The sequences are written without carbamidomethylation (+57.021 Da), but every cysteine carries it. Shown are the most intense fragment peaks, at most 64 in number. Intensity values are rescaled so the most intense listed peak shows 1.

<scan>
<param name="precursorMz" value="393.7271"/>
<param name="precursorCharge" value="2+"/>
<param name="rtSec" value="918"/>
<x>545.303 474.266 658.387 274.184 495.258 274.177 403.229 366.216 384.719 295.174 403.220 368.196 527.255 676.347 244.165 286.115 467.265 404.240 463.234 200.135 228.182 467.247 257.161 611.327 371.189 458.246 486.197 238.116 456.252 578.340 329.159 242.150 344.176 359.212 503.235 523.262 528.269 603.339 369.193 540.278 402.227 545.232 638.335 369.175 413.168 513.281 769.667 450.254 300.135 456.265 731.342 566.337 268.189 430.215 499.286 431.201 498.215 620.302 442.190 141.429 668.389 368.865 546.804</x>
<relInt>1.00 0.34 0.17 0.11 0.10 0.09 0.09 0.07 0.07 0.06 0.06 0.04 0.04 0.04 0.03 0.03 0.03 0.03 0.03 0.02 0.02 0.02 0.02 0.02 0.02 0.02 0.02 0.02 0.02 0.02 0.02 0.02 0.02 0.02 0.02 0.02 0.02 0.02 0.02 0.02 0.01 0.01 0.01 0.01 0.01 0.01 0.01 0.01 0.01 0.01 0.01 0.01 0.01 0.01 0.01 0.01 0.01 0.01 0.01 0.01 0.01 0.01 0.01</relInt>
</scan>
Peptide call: QLAAEVR
Reliability: near certain, 99%
Other candidates: -
Formula: C33H59N11O11; Bonds covered: 5 of 6; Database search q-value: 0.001; From protein: 1-deoxy-D-xylulose-5-phosphate synthase (dxs, B8GXC4); Position in protein: 27-33; Species: Caulobacter vibrioides; Order not fixed by the main ion series: V6-R7
Peaks accounted for: 274.184 y2 +VR, 403.229 y3 +E, 474.266 y4 +A, 545.303 y5 +A, 658.387 y6 +L, 242.150 b2 +QL, 257.161 y2-NH3, 456.252 y4-H2O, 295.174 b3-H2O, 366.216 b4-H2O, 495.258 b5-H2O, 384.719 precursor-H2O++, 371.189 int. AAEV

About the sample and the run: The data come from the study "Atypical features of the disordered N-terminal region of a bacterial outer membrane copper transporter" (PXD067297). Sample species: Caulobacter vibrioides NA1000. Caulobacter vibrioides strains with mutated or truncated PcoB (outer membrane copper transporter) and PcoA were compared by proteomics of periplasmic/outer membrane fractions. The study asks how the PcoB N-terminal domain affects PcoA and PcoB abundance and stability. Digestion protease: trypsin. Acquisition instrument: timsTOF Pro.